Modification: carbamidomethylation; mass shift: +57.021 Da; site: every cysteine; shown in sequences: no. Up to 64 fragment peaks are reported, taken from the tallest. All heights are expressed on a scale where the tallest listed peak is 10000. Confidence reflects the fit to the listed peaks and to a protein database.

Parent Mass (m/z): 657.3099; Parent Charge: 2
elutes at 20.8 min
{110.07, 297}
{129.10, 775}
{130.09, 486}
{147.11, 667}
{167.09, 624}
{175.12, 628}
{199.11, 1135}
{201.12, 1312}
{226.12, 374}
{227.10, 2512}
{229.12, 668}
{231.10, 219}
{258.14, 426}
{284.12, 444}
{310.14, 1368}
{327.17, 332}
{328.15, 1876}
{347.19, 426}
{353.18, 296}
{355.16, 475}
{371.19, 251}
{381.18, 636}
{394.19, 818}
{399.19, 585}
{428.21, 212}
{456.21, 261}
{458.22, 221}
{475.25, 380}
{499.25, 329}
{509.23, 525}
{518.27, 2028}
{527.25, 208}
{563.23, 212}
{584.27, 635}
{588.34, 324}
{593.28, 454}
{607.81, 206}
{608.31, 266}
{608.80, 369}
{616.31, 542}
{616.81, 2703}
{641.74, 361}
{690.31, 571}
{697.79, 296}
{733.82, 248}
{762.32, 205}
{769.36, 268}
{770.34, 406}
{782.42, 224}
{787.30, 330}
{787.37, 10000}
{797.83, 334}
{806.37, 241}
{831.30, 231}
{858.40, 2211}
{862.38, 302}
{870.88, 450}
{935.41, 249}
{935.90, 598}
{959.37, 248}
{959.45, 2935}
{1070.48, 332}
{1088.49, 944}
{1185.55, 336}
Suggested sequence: GAPETAPGDGAGASR
Conf.: 0.99
Other possibilities: nothing close
Mods: none; Molecular formula: C52H84N18O22; Precursor error: +3.4 ppm; Protein: Rho-associated protein kinase 2 (ROCK2, O75116); Measured neutral mass: 1312.605 Da; Residues the ladder does not order: G1-A2, G8-D9, G10-S14
Matched peaks:
{110.07, 297} [none]
{129.10, 775} [none]
{130.09, 486} [none]
{147.11, 667} [none]
{167.09, 624} [none]
{175.12, 628} [y1]
{199.11, 1135} [PE-CO internal]
{201.12, 1312} [none]
{226.12, 374} [b3]
{227.10, 2512} [PE internal]
{229.12, 668} [none]
{231.10, 219} [ET internal]
{258.14, 426} [none]
{284.12, 444} [none]
{310.14, 1368} [PET-H2O internal]
{327.17, 332} [a4]
{328.15, 1876} [PET internal]
{347.19, 426} [none]
{353.18, 296} [none]
{355.16, 475} [b4]
{371.19, 251} [none]
{381.18, 636} [none]
{394.19, 818} [y9 2+]
{399.19, 585} [APET internal]
{428.21, 212} [a5]
{456.21, 261} [b5]
{458.22, 221} [none]
{475.25, 380} [none]
{499.25, 329} [a6]
{509.23, 525} [b6-H2O]
{518.27, 2028} [y6]
{527.25, 208} [b6]
{563.23, 212} [none]
{584.27, 635} [y13-H2O 2+]
{588.34, 324} [none]
{593.28, 454} [y13 2+]
{607.81, 206} [none]
{608.31, 266} [none]
{608.80, 369} [none]
{616.31, 542} [none]
{616.81, 2703} [none]
{641.74, 361} [none]
{690.31, 571} [y8]
{697.79, 296} [none]
{733.82, 248} [none]
{762.32, 205} [none]
{769.36, 268} [y9-H2O]
{770.34, 406} [y9-NH3]
{782.42, 224} [none]
{787.30, 330} [none]
{787.37, 10000} [y9]
{797.83, 334} [none]
{806.37, 241} [none]
{831.30, 231} [none]
{858.40, 2211} [y10]
{862.38, 302} [none]
{870.88, 450} [none]
{935.41, 249} [none]
{935.90, 598} [none]
{959.37, 248} [none]
{959.45, 2935} [y11]
{1070.48, 332} [y12-H2O]
{1088.49, 944} [y12]
{1185.55, 336} [y13]

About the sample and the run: The sample was taken from Homo sapiens. Sample details: clinical group: histologically normal; time: adult; material: platelets; extract: SDS-PAGE gel protein fractionation; method: gel fractionation, LTQ Orbitrap Elite; fraction: 03. The technique used to fragment the peptides was HCD.